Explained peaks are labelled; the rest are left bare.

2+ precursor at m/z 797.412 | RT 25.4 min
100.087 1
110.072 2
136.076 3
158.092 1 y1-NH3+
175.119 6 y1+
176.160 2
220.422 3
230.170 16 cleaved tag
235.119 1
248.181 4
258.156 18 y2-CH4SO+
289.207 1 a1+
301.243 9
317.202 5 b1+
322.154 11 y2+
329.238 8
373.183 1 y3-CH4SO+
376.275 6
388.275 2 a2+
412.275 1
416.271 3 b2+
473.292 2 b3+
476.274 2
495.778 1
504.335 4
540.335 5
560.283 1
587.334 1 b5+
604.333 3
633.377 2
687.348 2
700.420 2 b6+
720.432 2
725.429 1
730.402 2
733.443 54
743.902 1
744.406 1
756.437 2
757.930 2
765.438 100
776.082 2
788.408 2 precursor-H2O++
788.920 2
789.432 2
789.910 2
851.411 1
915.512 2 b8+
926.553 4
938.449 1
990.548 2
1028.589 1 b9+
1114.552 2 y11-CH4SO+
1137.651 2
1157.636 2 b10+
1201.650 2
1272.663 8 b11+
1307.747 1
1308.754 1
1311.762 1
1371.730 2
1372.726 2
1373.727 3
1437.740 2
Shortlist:
* [TMT6plex]-SVGGGINTLEDM[Oxidation]R (90%)
Calculated mass: 1592.8031 Da
Explained intensity: 25%
Bonds covered: 10 of 12
Neutral mass: 1592.809 Da

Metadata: The sample originates from Oceanidesulfovibrio marinus. Sample conditions: run type: fraction series; strain: CS1; material: cells. Cleaved with trypsin. Mass spectrometer Q Exactive Plus, fragmentation HCD.